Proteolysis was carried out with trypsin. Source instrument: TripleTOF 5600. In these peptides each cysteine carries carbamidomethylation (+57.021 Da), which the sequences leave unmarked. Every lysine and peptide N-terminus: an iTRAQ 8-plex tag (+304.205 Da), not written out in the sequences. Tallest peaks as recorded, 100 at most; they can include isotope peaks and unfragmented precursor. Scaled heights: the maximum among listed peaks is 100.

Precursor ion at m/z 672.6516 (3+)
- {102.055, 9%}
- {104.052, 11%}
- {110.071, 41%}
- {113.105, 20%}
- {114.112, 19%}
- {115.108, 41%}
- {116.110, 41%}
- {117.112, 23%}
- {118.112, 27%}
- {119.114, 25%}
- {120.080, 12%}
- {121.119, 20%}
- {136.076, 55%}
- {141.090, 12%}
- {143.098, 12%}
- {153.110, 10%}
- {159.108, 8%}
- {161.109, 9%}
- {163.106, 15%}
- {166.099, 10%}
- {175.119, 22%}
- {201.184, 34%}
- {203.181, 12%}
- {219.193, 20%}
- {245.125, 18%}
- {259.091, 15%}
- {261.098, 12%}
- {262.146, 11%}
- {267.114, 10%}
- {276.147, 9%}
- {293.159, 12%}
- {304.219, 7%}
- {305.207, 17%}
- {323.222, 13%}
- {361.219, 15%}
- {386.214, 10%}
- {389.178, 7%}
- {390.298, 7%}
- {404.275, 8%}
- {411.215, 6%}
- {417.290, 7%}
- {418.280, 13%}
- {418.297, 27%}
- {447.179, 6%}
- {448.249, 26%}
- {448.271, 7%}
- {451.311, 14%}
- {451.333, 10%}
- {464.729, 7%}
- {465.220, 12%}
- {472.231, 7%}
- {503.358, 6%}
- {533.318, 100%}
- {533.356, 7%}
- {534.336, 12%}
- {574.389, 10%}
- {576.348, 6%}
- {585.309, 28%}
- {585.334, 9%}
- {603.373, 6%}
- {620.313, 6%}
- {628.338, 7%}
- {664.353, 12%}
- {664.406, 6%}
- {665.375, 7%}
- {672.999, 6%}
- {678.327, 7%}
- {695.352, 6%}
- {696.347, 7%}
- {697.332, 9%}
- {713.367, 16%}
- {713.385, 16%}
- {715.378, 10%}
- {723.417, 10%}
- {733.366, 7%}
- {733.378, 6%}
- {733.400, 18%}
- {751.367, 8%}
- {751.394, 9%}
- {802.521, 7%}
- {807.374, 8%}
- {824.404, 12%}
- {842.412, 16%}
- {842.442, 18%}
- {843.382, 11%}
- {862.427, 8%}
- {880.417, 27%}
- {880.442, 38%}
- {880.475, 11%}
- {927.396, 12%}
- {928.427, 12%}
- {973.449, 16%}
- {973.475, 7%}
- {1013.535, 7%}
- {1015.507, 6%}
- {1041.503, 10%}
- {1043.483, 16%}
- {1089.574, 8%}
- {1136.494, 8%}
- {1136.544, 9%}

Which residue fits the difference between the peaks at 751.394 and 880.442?
The gap is 129.048, which matches glutamate (E), residue mass 129.043.

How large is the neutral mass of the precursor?
2014.933 Da, the result of (m/z minus 1.00728) times 3.

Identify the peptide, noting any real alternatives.
#1 IDMSEYMEQHSVSR - 0.99

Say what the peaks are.
b2 (533.318); imm(Y) (136.076); tag reporter (116.110); tag reporter (115.108); imm(H) (110.071); b5 (880.442); y5 (585.309); tag reporter (118.112); b1 (418.297); y4 (448.249); tag reporter (119.114); tag reporter (117.112); y1 (175.119); tag reporter (113.105); tag reporter (121.119); tag reporter (114.112); y2-NH3 (245.125); y6 (713.367); b6 (1043.483); y8 (973.449); y7 (842.412); y3 (361.219); b3 (664.353); y5++ (293.159); y7-H2O (824.404); imm(M) (104.052); y2 (262.146); imm(E) (102.055); b4 (751.394); b5-H2O (862.427); y9 (1136.494); y6-NH3 (696.347); a1 (390.298); a6 (1015.507); b4-H2O (733.378); y6-H2O (695.352)